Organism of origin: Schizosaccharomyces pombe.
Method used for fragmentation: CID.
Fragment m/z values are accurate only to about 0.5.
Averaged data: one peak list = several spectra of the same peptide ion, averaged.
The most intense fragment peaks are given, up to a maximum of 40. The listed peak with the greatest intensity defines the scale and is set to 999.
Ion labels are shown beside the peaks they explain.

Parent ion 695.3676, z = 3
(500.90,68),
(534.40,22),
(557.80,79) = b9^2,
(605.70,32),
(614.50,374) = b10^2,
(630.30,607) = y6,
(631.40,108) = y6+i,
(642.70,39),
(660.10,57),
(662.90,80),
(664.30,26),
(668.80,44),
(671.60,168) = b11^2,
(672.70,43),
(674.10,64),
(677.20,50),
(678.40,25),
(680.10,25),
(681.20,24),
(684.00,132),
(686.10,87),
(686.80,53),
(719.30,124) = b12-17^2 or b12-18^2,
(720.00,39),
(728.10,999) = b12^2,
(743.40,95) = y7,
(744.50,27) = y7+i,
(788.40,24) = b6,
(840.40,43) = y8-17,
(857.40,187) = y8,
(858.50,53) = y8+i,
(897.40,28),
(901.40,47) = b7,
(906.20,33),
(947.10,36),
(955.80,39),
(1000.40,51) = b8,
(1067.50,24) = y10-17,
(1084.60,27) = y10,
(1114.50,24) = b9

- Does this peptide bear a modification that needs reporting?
  No, none to report.

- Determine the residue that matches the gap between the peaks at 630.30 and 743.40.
  The interval measures 113.10 and matches leucine or isoleucine (L/I), residue mass 113.08.

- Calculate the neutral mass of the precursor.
  (m/z − 1.00728) × 3 = 2083.081 Da.

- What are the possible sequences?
  1. RPQYNEIVNLNLPDGSVR (99%)